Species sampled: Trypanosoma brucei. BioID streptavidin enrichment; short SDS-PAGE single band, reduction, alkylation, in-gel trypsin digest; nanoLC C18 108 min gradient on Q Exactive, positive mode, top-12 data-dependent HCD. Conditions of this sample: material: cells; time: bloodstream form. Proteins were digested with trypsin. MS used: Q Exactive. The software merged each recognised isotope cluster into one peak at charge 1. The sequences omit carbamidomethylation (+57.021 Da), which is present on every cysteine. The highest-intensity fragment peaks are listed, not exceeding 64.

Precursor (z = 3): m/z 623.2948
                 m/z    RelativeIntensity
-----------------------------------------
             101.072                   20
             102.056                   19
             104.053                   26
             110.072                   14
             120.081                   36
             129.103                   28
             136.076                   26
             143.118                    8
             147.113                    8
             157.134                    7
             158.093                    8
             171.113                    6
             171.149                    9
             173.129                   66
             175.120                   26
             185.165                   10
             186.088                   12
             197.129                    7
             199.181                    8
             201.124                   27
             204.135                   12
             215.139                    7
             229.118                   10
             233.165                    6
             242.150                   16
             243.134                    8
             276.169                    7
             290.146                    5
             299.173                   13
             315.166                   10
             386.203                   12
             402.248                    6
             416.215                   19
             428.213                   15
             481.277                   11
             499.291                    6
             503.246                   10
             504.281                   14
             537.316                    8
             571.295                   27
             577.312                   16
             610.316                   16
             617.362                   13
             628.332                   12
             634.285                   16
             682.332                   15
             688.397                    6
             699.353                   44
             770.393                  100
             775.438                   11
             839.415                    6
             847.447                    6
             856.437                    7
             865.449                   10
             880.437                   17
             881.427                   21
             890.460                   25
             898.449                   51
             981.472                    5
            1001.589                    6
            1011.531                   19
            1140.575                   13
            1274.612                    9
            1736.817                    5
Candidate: MGYELHGVFTVMSPDGK
ID confidence: 0.99
Other contenders: none in contention
Mods: none; Formula: C83H126N20O25S2; Calculated mass: 1866.8644 Da; Error: -1.0 ppm; Share of listed intensity explained: 22%; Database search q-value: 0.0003; Observed mass: 1866.863 Da; Order taken from the database: G2-L5, H6-V8, F9-V11, P14-D15
Ion assignments:
immonium E 102.056
immonium M 104.053
immonium H 110.072
immonium F 120.081
y1-18 129.103
immonium Y 136.076
y1 147.113
y2 204.135
y4 416.215
y5 503.246
y6 634.285
y9 981.472
y12 1274.612
y16 1736.817